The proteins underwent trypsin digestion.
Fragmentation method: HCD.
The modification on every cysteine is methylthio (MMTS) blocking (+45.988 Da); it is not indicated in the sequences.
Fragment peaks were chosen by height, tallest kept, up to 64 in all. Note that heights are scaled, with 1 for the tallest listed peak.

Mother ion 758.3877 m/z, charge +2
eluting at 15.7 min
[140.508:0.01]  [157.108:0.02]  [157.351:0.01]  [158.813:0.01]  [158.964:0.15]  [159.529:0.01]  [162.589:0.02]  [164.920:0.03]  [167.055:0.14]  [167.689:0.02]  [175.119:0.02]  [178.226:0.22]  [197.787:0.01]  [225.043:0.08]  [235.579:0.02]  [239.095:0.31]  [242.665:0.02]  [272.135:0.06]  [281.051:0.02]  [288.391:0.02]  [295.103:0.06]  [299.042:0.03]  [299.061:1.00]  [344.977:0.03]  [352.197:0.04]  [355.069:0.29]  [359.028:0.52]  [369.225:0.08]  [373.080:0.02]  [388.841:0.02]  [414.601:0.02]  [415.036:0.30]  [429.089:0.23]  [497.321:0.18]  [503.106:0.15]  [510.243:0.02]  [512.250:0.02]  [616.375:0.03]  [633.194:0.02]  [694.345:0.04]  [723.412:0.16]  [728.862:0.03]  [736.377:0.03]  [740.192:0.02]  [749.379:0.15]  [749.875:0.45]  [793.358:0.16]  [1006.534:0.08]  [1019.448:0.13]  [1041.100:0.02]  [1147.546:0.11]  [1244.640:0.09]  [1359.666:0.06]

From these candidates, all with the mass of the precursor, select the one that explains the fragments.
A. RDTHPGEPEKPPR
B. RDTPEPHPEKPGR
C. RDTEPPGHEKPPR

A = RDTHPGEPEKPPR. In terms of matched b and y ions, the counts are 12 for A, 4 for B and 8 for C.

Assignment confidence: very high, 99%
Peak labels:
175.119: y1
369.225: y3
497.321: y4
723.412: y6
1006.534: y9
1244.640: y11
1359.666: y12
272.135: b2
510.243: b4
793.358: b7
1019.448: b9
1147.546: b10
157.108: y1-18
352.197: y3-17
749.379: precursor-18^2+
749.875: precursor-17^2+